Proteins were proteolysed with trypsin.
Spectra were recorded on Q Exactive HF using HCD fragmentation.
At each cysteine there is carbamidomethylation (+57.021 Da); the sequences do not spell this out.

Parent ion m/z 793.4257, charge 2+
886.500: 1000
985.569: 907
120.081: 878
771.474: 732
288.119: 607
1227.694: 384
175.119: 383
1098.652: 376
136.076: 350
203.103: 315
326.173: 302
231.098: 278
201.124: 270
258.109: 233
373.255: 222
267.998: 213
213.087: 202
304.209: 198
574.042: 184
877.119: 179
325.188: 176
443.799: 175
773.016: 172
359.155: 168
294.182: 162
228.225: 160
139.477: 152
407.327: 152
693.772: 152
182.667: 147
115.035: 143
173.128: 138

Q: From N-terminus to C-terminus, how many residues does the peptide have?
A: Length: 15 residues.

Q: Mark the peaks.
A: y1 at 175.119, y3 at 373.255, y7 at 771.474, y8 at 886.500, y9 at 985.569, y10 at 1098.652, y11 at 1227.694, b2 at 231.098, b3 at 288.119, b4 at 359.155, b2-H2O at 213.087, a2 at 203.103, int. EGA at 258.109

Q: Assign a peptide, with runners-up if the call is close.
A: TEGAELVDAVLDVVR
Certainty: almost certain, 99%